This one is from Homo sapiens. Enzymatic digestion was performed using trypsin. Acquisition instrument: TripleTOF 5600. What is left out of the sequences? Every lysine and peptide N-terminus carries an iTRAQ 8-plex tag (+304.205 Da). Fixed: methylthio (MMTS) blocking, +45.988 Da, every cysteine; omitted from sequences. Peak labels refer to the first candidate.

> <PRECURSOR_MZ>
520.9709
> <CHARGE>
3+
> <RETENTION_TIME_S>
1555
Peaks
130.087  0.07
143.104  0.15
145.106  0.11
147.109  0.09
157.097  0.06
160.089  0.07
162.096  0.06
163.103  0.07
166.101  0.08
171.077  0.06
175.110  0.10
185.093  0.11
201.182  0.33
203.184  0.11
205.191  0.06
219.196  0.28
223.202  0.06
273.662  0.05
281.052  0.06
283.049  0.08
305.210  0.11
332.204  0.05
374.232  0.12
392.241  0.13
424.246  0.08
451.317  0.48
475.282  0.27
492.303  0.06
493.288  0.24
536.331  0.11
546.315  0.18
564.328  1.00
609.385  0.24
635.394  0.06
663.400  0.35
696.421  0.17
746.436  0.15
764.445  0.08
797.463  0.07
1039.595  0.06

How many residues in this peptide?
10 residues in total.

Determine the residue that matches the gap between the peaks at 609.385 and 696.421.
The interval measures 87.036 and matches serine (S), residue mass 87.032.

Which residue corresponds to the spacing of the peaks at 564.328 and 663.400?
A difference of 99.072 is observed; it matches valine (V), residue mass 99.068.

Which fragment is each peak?
m/z 305.210: cleaved tag
m/z 392.241: b1
m/z 451.317: y1
m/z 475.282: b2-H2O
m/z 493.288: b2
m/z 536.331: a3
m/z 546.315: b3-H2O
m/z 564.328: b3
m/z 609.385: y3
m/z 663.400: b4
m/z 696.421: y4
m/z 746.436: b5-H2O
m/z 764.445: b5
m/z 797.463: y5

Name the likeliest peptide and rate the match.
STAVTTSSAK
Certainty: 0.99

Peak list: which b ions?
b1, b2, b3, b4 and b5.